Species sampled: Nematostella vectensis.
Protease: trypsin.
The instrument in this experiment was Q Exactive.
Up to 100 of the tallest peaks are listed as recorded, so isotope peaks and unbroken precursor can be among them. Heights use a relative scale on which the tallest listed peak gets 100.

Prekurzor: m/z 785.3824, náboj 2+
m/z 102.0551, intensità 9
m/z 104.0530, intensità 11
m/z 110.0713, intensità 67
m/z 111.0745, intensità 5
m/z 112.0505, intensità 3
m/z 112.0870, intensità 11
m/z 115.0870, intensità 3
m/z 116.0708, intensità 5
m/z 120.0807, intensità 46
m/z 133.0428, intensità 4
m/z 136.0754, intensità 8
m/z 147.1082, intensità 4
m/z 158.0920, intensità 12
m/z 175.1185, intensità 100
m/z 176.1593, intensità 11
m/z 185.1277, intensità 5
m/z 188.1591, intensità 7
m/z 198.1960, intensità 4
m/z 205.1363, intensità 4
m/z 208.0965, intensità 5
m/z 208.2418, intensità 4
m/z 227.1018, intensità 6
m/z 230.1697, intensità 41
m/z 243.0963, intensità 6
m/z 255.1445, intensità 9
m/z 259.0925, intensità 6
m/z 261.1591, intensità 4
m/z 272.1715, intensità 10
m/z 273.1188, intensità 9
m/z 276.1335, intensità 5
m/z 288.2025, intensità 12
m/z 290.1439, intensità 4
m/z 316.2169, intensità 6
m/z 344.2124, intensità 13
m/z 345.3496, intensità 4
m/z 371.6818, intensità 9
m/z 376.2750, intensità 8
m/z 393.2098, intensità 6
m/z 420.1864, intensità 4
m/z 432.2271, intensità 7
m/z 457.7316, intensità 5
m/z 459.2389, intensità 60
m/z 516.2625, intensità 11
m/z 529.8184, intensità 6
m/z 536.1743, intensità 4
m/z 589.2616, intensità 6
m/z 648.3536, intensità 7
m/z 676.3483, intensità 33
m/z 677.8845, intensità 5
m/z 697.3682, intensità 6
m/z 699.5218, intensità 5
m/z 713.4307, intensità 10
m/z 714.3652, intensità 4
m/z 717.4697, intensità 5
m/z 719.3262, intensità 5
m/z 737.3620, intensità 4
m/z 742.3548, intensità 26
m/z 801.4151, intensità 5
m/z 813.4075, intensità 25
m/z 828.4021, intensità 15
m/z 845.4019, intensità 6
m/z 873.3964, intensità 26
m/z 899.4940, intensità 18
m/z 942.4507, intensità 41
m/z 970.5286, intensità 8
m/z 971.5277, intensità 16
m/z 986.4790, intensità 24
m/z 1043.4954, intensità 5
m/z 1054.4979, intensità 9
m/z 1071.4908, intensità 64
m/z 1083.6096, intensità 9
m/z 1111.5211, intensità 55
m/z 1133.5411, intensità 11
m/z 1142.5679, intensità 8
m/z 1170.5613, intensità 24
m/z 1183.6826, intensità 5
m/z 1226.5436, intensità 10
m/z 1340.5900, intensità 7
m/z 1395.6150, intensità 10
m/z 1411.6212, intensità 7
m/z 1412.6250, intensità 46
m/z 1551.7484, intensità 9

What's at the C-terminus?
R = arginine.

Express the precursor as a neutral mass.
1568.750 Da, from (m/z − 1.00728) × 2.

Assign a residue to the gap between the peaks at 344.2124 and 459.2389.
The gap comes to 115.0265. The residue that fits is aspartate (D), residue mass 115.0269.

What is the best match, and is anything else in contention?
(tmt)-NDGPEMLFFDR [secure, 99%]

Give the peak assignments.
175.12 = y1, 290.14 = y2, 697.37 = y5, 828.40 = y6, 1054.50 = y8, 1111.52 = y9, 1226.54 = y10, 344.21 = b1, 459.24 = b2, 516.26 = b3, 742.35 = b5, 873.40 = b6, 986.48 = b7, 1133.54 = b8, 158.09 = y1-NH3, 273.12 = y2-NH3, 420.19 = y3-NH3, 316.22 = a1, 714.37 = a5, 845.40 = a6, 102.06 = immonium E, 104.05 = immonium M, 112.09 = immonium R-NH3, 120.08 = immonium F, 230.17 = cleaved tag

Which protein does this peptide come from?
Heat shock 70 kDa protein 12A (NEMVEDRAFT_v1g241559, A7RYG6), residues 82 to 92.

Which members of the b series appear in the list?
b1, b2, b3, b5, b6, b7 and b8.